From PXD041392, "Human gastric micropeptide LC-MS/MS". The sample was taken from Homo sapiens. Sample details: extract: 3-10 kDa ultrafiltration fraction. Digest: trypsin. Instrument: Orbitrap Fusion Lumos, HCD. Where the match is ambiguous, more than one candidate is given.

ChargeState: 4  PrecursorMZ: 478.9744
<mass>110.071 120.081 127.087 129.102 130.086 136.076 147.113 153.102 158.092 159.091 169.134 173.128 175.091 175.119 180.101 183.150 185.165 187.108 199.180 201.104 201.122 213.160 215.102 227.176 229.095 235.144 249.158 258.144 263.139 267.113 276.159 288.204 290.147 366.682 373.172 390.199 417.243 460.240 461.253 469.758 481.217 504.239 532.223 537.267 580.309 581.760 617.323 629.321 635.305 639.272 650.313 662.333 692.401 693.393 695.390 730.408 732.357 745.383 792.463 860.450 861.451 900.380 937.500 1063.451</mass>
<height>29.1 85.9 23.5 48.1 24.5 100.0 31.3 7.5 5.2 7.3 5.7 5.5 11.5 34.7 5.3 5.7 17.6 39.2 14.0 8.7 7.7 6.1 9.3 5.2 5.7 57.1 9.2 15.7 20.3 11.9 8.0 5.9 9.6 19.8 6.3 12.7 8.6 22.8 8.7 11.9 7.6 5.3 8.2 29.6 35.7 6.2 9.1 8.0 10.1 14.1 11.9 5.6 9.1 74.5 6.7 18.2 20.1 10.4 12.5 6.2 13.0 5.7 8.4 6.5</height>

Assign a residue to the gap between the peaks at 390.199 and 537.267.
Delta = 147.068; match: phenylalanine (F) (residue mass 147.068).

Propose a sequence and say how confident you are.
DVYKEHFQDDVFNEK (99%)

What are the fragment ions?
110.071,Imm-H
120.081,Imm-F
129.102,y1-H2O
130.086,y1-NH3
136.076,Imm-Y
147.113,y1
187.108,a2
215.102,b2
258.144,y2-H2O
276.159,y2
373.172,y3-NH3
390.199,y3
537.267,y4
581.760,b9++
635.305,b5
639.272,b10++

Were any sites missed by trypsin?
Yes; the enzyme missed 1, after K4.

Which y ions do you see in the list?
y1, y2, y3 and y4.

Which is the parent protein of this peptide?
Nicotinamide phosphoribosyltransferase (NAMPT, P43490), residues 85 to 99.

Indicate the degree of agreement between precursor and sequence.
Theoretical m/z = 478.9733, thus error = +2.4 ppm.